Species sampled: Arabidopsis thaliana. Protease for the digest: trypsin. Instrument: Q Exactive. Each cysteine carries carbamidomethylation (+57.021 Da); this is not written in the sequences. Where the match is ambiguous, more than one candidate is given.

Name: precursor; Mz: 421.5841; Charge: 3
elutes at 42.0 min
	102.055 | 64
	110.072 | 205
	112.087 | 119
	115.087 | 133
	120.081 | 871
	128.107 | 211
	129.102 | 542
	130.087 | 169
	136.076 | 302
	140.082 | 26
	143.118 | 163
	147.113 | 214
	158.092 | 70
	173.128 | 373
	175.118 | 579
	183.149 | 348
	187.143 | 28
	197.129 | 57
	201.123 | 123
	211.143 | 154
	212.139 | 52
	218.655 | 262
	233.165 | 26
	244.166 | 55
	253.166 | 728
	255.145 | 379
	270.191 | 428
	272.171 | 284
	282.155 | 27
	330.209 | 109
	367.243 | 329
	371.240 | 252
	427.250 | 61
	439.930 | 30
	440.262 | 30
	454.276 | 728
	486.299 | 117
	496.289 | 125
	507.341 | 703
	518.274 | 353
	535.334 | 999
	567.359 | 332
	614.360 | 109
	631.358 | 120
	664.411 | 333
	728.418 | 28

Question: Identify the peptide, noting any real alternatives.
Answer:
  LRPPAPLM(+15.99)VPR (confidence 0.99)

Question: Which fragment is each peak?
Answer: 175.118 = y1 +R, 272.171 = y2 +P, 371.240 = y3 +V, 518.274 = y4 +M(+15.99), 631.358 = y5 +L, 728.418 = y6 +P, 270.191 = b2 +LR, 367.243 = b3 +P, 535.334 = b5 +PA, 496.289 = b9 2+, 158.092 = y1-NH3, 255.145 = y2-NH3, 454.276 = y4-CH4SO, 567.359 = y5-CH4SO, 664.411 = y6-CH4SO, 253.166 = b2-NH3, 507.341 = a5, 112.087 = imm. R-NH3

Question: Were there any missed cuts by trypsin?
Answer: Zero missed sites.

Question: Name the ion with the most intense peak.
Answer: That's b5 at m/z 535.334, in other words the first 5 residues (LRPPA), charge 1+.

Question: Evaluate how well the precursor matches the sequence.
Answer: The error is -1.9 ppm relative to the theoretical m/z of 421.5849.